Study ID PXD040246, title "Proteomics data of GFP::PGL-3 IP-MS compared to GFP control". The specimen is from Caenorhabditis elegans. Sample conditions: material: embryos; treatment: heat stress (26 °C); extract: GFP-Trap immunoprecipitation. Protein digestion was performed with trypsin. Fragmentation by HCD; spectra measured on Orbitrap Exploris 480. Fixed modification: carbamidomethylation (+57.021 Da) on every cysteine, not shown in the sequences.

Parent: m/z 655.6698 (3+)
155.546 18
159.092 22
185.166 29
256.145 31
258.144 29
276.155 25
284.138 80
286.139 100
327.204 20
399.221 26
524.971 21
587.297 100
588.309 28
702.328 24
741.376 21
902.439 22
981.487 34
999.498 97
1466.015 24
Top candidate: DGLIVNAPWPTVDPVDEK
Probability correct: 0.90
Mods: none | Mass error: -0.8 ppm | Share of listed intensity explained: 81% | Taxon: Caenorhabditis elegans | Residues the ladder does not order: D1-L3, V5-W9, T11-V12, P14-D16, E17-K18
Assignments: 276.155 [y2] | 587.297 [y5] | 702.328 [y6] | 902.439 [y8] | 999.498 [y9] | 286.139 [b3] | 399.221 [b4] | 981.487 [y9-H2O] | 258.144 [a3] | 256.145 [PW-CO internal] | 284.138 [PW internal] | 327.204 [IVN internal] | 159.092 [immonium W]